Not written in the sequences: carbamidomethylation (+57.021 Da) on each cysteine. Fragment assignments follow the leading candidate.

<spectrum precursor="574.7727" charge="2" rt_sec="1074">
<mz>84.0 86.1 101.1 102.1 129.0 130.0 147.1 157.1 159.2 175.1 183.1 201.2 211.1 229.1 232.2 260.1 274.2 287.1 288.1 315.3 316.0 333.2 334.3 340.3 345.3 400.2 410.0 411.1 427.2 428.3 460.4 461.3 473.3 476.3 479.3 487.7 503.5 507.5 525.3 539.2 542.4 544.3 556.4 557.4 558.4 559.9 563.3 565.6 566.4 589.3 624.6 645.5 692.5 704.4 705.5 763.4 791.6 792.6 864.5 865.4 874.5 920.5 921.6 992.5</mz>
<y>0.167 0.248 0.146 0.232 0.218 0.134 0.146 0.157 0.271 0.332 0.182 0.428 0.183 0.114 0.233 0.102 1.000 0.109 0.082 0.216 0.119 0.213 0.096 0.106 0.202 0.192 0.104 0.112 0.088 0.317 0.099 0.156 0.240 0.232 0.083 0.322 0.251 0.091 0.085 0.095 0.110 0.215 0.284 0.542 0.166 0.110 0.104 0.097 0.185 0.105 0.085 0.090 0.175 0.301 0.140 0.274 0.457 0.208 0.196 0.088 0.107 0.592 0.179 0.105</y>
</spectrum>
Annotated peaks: 175.1 (y(1)) | 232.2 (y(2)) | 345.3 (y(3)) | 473.3 (y(4)) | 544.3 (y(5)) | 704.4 (y(6)) | 791.6 (y(7)) | 920.5 (y(8)) | 229.1 (b(2)) | 157.1 (y(1)-18) | 211.1 (b(2)-18) | 340.3 (b(3)-18) | 427.2 (b(4)-18) | 102.1 (a(1)) | 201.2 (a(2)) | 86.1 (immonium L/I) | 705.5 (y(6) 13C) | 792.6 (y(7) 13C) | 921.6 (y(8) 13C)
Peptide call: EVESCAQLGR - 99%
Modifications: only the fixed ones
Monoisotopic mass: 1147.5292 Da
Mass error: +1.5 ppm
Cleavages seen: 8 of 9
From protein: Uncharacterized protein (TGME49_258970, S8F418)
Position in protein: 2014-2023
Taxon: Toxoplasma gondii

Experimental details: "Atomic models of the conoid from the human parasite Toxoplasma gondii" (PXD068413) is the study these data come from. The sample material stems from Toxoplasma gondii. The proteins underwent trypsin digestion. Instrument | Orbitrap Eclipse. Fragments were measured at unit resolution, so match them within 0.5 m/z.